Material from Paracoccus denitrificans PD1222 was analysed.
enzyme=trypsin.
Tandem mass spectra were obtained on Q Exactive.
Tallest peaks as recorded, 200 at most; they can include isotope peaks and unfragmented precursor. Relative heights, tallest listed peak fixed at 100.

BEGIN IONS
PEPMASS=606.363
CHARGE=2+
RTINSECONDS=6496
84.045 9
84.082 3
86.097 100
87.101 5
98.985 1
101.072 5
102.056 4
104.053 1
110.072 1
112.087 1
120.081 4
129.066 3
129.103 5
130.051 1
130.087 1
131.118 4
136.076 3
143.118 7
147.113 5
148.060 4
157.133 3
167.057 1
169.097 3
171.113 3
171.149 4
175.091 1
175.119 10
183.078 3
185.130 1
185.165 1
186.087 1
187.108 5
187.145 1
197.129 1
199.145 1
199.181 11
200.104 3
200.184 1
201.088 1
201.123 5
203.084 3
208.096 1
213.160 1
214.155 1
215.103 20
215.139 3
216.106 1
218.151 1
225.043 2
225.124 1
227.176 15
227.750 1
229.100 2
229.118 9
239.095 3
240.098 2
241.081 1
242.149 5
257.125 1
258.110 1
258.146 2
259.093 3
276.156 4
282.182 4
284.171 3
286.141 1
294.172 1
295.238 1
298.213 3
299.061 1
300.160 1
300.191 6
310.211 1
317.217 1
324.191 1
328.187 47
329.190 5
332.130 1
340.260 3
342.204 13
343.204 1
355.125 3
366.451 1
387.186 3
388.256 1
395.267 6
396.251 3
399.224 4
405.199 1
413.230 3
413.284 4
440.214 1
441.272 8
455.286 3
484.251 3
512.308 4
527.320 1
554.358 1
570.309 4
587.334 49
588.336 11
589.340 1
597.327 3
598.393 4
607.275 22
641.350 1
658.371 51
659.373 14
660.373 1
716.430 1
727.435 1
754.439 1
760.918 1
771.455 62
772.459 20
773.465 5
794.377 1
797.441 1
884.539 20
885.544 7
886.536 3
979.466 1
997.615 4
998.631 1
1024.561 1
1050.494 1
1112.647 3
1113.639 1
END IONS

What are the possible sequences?
1) VDLLLAPMLAR (0.99)

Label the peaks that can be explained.
86.097 -> immonium L/I, 87.101 -> immonium L/I M+1, 104.053 -> immonium M, 112.087 -> immonium R-NH3, 157.133 -> int(LA-CO), 169.097 -> int(AP), 175.119 -> y1, 185.130 -> int(LA), 187.108 -> a2, 199.181 -> int(LL-CO), 200.184 -> int(LL-CO) M+1, 201.123 -> int(DL-CO), 215.103 -> b2, 216.106 -> b2 M+1, 227.176 -> int(LL), 229.100 -> int(PM), 229.118 -> int(DL), 282.182 -> int(LAP), 294.172 -> y5²⁺, 298.213 -> int(LLA), 300.191 -> a3, 328.187 -> b3, 329.190 -> b3 M+1, 340.260 -> int(LLL), 342.204 -> int(DLL), 343.204 -> int(DLL) M+1, 395.267 -> int(LLAP), 441.272 -> b4, 455.286 -> int(DLLL), 554.358 -> b5, 570.309 -> y5-NH3, 587.334 -> y5, 588.336 -> y5 M+1, 589.340 -> y5 M+2, 641.350 -> y6-NH3, 658.371 -> y6, 659.373 -> y6 M+1, 660.373 -> y6 M+2, 771.455 -> y7, 772.459 -> y7 M+1, 773.465 -> y7 M+2, 884.539 -> y8, 885.544 -> y8 M+1, 997.615 -> y9, 1112.647 -> y10

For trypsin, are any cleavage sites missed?
No site was missed.

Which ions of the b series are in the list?
b2, b3, b4 and b5.